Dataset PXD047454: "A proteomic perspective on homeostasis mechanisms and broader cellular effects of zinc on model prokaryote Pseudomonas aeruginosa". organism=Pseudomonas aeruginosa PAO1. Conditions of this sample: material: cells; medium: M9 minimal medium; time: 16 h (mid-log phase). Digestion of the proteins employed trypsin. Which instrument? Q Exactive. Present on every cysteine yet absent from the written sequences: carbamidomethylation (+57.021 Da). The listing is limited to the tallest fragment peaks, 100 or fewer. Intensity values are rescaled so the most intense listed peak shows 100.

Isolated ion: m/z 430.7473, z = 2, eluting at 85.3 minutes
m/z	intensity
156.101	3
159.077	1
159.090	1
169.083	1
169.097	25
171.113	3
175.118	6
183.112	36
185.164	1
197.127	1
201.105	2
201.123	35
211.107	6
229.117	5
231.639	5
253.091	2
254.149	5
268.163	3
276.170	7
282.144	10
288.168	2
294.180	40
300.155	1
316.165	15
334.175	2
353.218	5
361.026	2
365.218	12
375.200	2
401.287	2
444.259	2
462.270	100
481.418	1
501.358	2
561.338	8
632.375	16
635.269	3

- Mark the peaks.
  169.097 (internal-PA), 171.113 (internal-VA), 197.127 (internal-VP), 201.123 (a2), 211.107 (b2-H2O), 229.117 (b2), 231.639 (y4²⁺), 268.163 (internal-AVP), 276.170 (y2-H2O), 282.144 (b3-H2O), 294.180 (y2), 300.155 (b3), 316.165 (internal-PAF), 365.218 (y3), 444.259 (y4-H2O), 462.270 (y4), 561.338 (y5), 632.375 (y6)

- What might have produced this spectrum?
  EVAVPAFK
Conf.: 0.99

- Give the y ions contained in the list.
  y2, y3, y4, y5 and y6.

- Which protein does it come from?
  Protein translocase subunit SecD (secD, Q9HXI1), residues 386 to 393.

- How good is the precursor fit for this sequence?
  Calculation gives m/z 430.7475, hence an error of -0.4 ppm.

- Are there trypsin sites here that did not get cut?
  No.